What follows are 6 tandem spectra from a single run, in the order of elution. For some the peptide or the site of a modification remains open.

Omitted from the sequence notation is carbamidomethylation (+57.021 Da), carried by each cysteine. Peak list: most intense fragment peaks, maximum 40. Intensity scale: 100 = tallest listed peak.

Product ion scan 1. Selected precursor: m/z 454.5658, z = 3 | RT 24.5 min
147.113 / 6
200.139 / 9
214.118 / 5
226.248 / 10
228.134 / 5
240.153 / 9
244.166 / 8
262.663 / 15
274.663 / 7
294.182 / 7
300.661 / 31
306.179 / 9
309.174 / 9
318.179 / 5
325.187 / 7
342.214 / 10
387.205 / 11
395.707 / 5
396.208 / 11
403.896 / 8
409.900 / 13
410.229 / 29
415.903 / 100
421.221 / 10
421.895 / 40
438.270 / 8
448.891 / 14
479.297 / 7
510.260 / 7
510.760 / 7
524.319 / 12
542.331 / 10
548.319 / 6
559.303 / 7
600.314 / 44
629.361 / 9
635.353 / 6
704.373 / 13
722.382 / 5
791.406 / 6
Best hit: KVNLSSSS(ph)GKFK
Estimated confidence: probable
Lower-ranked matches: KVNLSSS(ph)SGKFK (unlikely)
Positional isomers that this scan does not fully resolve.
PTMs: phosphorylation on S8
Molecular formula: C56H97N16O21P
Backbone bonds with an ion: 6 of 11
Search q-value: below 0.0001
Residues whose order the peaks leave open: K1-N3, L4-S5, S7-S8, G9-K10
Fragment ions under the best match:
147.113 / 6 y1
200.139 / 9 unassigned
214.118 / 5 unassigned
226.248 / 10 unassigned
228.134 / 5 unassigned
240.153 / 9 y4^2
244.166 / 8 unassigned
262.663 / 15 b5-H2O^2
274.663 / 7 y5-H3PO4^2
294.182 / 7 y2
300.661 / 31 unassigned
306.179 / 9 b6-H2O^2
309.174 / 9 unassigned
318.179 / 5 y6-H3PO4^2
325.187 / 7 b3-NH3
342.214 / 10 b3
387.205 / 11 unassigned
395.707 / 5 unassigned
396.208 / 11 unassigned
403.896 / 8 unassigned
409.900 / 13 unassigned
410.229 / 29 unassigned
415.903 / 100 unassigned
421.221 / 10 unassigned
421.895 / 40 unassigned
438.270 / 8 b4-NH3
448.891 / 14 p-NH3^3
479.297 / 7 y4
510.260 / 7 unassigned
510.760 / 7 unassigned
524.319 / 12 b5-H2O
542.331 / 10 b5
548.319 / 6 y5-H3PO4
559.303 / 7 b11-H3PO4^2
600.314 / 44 unassigned
629.361 / 9 b6
635.353 / 6 y6-H3PO4
704.373 / 13 unassigned
722.382 / 5 y7-H3PO4
791.406 / 6 unassigned

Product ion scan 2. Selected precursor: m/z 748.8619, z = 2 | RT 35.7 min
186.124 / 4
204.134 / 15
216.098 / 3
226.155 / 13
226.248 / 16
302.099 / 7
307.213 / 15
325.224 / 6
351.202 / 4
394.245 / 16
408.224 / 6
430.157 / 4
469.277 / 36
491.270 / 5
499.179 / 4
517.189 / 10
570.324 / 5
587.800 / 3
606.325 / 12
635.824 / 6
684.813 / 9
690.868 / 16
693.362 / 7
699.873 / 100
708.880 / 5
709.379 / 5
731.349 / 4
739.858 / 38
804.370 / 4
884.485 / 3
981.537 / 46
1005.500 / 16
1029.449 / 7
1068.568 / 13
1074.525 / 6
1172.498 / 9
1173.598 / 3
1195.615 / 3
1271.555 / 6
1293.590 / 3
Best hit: KPVS(ph)PSQSPTGFGK
Estimated confidence: confident
PTMs: phosphorylation on S4
Molecular formula: C63H102N17O23P
Backbone bonds with an ion: 9 of 13
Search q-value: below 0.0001
Residues whose order the peaks leave open: P5-Q7, P9-T10, G13-K14
Fragment ions:
186.124 / 4 y2-H2O
204.134 / 15 y2
216.098 / 3 int SQ
226.155 / 13 b2
226.248 / 16 unassigned
302.099 / 7 unassigned
307.213 / 15 b3-H2O
325.224 / 6 b3
351.202 / 4 y3
394.245 / 16 b4-H3PO4
408.224 / 6 y4
430.157 / 4 unassigned
469.277 / 36 unassigned
491.270 / 5 unassigned
499.179 / 4 unassigned
517.189 / 10 unassigned
570.324 / 5 unassigned
587.800 / 3 unassigned
606.325 / 12 y6
635.824 / 6 y13-H3PO4^2
684.813 / 9 y13^2
690.868 / 16 unassigned
693.362 / 7 y7
699.873 / 100 p-H3PO4^2
708.880 / 5 unassigned
709.379 / 5 unassigned
731.349 / 4 unassigned
739.858 / 38 p-H2O^2
804.370 / 4 b7
884.485 / 3 unassigned
981.537 / 46 unassigned
1005.500 / 16 y10
1029.449 / 7 unassigned
1068.568 / 13 unassigned
1074.525 / 6 y11-H3PO4
1172.498 / 9 y11
1173.598 / 3 y12-H3PO4
1195.615 / 3 b12-H3PO4
1271.555 / 6 y12
1293.590 / 3 b12

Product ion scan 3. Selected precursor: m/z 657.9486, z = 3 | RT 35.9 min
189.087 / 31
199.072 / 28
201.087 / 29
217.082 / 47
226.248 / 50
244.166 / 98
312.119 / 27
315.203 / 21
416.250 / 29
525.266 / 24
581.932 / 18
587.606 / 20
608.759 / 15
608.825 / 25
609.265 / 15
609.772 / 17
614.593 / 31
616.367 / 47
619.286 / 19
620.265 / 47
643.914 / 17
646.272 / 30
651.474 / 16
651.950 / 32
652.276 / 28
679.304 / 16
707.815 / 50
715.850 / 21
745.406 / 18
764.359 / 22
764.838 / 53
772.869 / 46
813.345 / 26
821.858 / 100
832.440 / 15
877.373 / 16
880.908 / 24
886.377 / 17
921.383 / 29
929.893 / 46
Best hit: (ac)-ASENNGSRS(ph)DSESITAPK
Estimated confidence: possible
Lower-ranked matches: (ac)-ASENNGS(ph)RSDSESITAPK (possible)
Positional isomers that this scan does not fully resolve.
Species: Arabidopsis thaliana
Fragment ions under the best match:
189.087 / 31 int SE-CO
199.072 / 28 int SE-H2O
201.087 / 29 b2
217.082 / 47 int SE
226.248 / 50 unassigned
244.166 / 98 y2
312.119 / 27 b3-H2O
315.203 / 21 y3
416.250 / 29 y4
525.266 / 24 unassigned
581.932 / 18 unassigned
587.606 / 20 unassigned
608.759 / 15 unassigned
608.825 / 25 unassigned
609.265 / 15 unassigned
609.772 / 17 unassigned
614.593 / 31 unassigned
616.367 / 47 y6
619.286 / 19 unassigned
620.265 / 47 y17^3
643.914 / 17 unassigned
646.272 / 30 unassigned
651.474 / 16 unassigned
651.950 / 32 p-H2O^3
652.276 / 28 p-NH3^3
679.304 / 16 y12^2
707.815 / 50 y13^2
715.850 / 21 y14-H3PO4^2
745.406 / 18 y7
764.359 / 22 unassigned
764.838 / 53 y14^2
772.869 / 46 y15-H3PO4^2
813.345 / 26 y15-NH3^2
821.858 / 100 y15^2
832.440 / 15 y8
877.373 / 16 y16-H2O^2
880.908 / 24 y17-H3PO4^2
886.377 / 17 y16^2
921.383 / 29 y17-NH3^2
929.893 / 46 y17^2

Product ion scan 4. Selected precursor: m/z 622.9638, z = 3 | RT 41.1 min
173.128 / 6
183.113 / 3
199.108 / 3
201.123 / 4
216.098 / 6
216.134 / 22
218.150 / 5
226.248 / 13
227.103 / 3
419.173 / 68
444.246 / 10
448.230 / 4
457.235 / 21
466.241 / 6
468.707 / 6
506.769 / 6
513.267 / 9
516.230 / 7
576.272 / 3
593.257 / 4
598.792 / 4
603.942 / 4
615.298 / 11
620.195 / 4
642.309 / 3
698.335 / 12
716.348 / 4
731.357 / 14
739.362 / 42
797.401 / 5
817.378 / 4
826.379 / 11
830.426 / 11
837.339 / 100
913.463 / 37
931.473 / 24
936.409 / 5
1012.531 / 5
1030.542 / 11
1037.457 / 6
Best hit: SKPSTTEVTVPES(ph)PEAK
Estimated confidence: confident
PTMs: phosphorylation on S13
Molecular formula: C76H128N19O33P
Backbone bonds with an ion: 7 of 16
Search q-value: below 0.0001
Species: Arabidopsis thaliana
Residues whose order the peaks leave open: S1-K2, P3-E7, P11-S13, P14-E15, A16-K17
Fragment ions:
173.128 / 6 unassigned
183.113 / 3 unassigned
199.108 / 3 b2-NH3
201.123 / 4 y2-NH3
216.098 / 6 unassigned
216.134 / 22 b2
218.150 / 5 y2
226.248 / 13 unassigned
227.103 / 3 int PE
419.173 / 68 y7^2
444.246 / 10 y4
448.230 / 4 unassigned
457.235 / 21 b9-H2O^2
466.241 / 6 b9^2
468.707 / 6 y8^2
506.769 / 6 b10-H2O^2
513.267 / 9 y5-H3PO4
516.230 / 7 int PSTTE
576.272 / 3 unassigned
593.257 / 4 unassigned
598.792 / 4 unassigned
603.942 / 4 unassigned
615.298 / 11 int PSTTEV
620.195 / 4 int PES(ph)PE
642.309 / 3 y6-H3PO4
698.335 / 12 unassigned
716.348 / 4 unassigned
731.357 / 14 b7
739.362 / 42 y7-H3PO4
797.401 / 5 unassigned
817.378 / 4 y15-H2O^2
826.379 / 11 y15^2
830.426 / 11 b8
837.339 / 100 y7
913.463 / 37 b9-H2O
931.473 / 24 b9
936.409 / 5 y8
1012.531 / 5 b10-H2O
1030.542 / 11 b10
1037.457 / 6 y9

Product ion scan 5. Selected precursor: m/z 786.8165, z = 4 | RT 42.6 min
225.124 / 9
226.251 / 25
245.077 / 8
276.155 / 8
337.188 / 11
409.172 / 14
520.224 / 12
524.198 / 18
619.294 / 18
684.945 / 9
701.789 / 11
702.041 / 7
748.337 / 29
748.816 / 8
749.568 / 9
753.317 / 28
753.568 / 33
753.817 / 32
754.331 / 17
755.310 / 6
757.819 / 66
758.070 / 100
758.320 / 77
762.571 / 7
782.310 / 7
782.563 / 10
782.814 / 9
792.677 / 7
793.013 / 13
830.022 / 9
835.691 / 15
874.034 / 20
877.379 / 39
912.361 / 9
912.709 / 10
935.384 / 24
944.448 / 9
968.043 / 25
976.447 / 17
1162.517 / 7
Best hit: EIS(ph)DDEDEDEPKKENEGEVEEVDEEK
Estimated confidence: confident
PTMs: phosphorylation on S3
Molecular formula: C123H191N30O64P
Backbone bonds with an ion: 13 of 25
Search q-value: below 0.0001
Residues whose order the peaks leave open: E1-I2, S3-D4, E8-E10, P11-E16, G17-E18, D23-E24, E25-K26
Fragment ions:
225.124 / 9 b2-H2O
226.251 / 25 unassigned
245.077 / 8 unassigned
276.155 / 8 y2
337.188 / 11 unassigned
409.172 / 14 unassigned
520.224 / 12 y4
524.198 / 18 unassigned
619.294 / 18 y5
684.945 / 9 unassigned
701.789 / 11 unassigned
702.041 / 7 unassigned
748.337 / 29 y6
748.816 / 8 unassigned
749.568 / 9 unassigned
753.317 / 28 unassigned
753.568 / 33 unassigned
753.817 / 32 unassigned
754.331 / 17 y19^3
755.310 / 6 unassigned
757.819 / 66 unassigned
758.070 / 100 unassigned
758.320 / 77 unassigned
762.571 / 7 unassigned
782.310 / 7 p-H2O^4
782.563 / 10 p-NH3^4
782.814 / 9 p-NH3^4 iso1
792.677 / 7 y20^3
793.013 / 13 y20^3 iso1
830.022 / 9 unassigned
835.691 / 15 y21^3
874.034 / 20 y22^3
877.379 / 39 y7
912.361 / 9 unassigned
912.709 / 10 unassigned
935.384 / 24 unassigned
944.448 / 9 y16^2
968.043 / 25 y24^3
976.447 / 17 y8
1162.517 / 7 y10

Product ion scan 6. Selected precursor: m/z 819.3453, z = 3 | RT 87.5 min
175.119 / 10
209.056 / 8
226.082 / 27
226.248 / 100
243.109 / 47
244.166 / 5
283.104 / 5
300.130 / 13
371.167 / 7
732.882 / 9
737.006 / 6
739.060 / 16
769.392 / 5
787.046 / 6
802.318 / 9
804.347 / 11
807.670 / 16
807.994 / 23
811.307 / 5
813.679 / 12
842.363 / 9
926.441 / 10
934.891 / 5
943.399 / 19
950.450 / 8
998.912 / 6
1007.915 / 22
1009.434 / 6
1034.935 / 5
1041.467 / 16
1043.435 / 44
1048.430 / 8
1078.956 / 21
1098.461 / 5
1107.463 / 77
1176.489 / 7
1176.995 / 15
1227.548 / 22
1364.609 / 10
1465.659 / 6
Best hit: NQGAAESDSMTHWDTTFWSER
Estimated confidence: confident
PTMs: none
Molecular formula: C104H146N30O38S
Backbone bonds with an ion: 12 of 20
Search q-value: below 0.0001
Residues whose order the peaks leave open: N1-Q2, S7-D8, S9-M10, T15-E20
Fragment ions:
175.119 / 10 y1
209.056 / 8 unassigned
226.082 / 27 b2-NH3
226.248 / 100 unassigned
243.109 / 47 b2
244.166 / 5 unassigned
283.104 / 5 b3-NH3
300.130 / 13 b3
371.167 / 7 b4
732.882 / 9 unassigned
737.006 / 6 unassigned
739.060 / 16 unassigned
769.392 / 5 unassigned
787.046 / 6 unassigned
802.318 / 9 unassigned
804.347 / 11 unassigned
807.670 / 16 unassigned
807.994 / 23 unassigned
811.307 / 5 unassigned
813.679 / 12 p-NH3^3
842.363 / 9 y13^2
926.441 / 10 y7
934.891 / 5 y15-NH3^2
943.399 / 19 y15^2
950.450 / 8 unassigned
998.912 / 6 y16-H2O^2
1007.915 / 22 y16^2
1009.434 / 6 unassigned
1034.935 / 5 y17-NH3^2
1041.467 / 16 y8
1043.435 / 44 y17^2
1048.430 / 8 unassigned
1078.956 / 21 y18^2
1098.461 / 5 y19-H2O^2
1107.463 / 77 y19^2
1176.489 / 7 unassigned
1176.995 / 15 unassigned
1227.548 / 22 y9
1364.609 / 10 y10
1465.659 / 6 y11

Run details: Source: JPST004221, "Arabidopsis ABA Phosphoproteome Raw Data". The sample analysed here came from Arabidopsis thaliana. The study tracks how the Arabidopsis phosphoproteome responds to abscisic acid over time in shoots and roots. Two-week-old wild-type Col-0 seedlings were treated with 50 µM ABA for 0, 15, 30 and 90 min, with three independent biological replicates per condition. Recorded for this sample: strain: Col-0; genotype: wild type; material: shoot; treatment: abscisic acid (ABA); dose: 50 µM; time: 90 min; extract: phosphopeptide enrichment (HAMMOC). Proteolysis: trypsin. Which instrument and fragmentation? Q Exactive and HCD.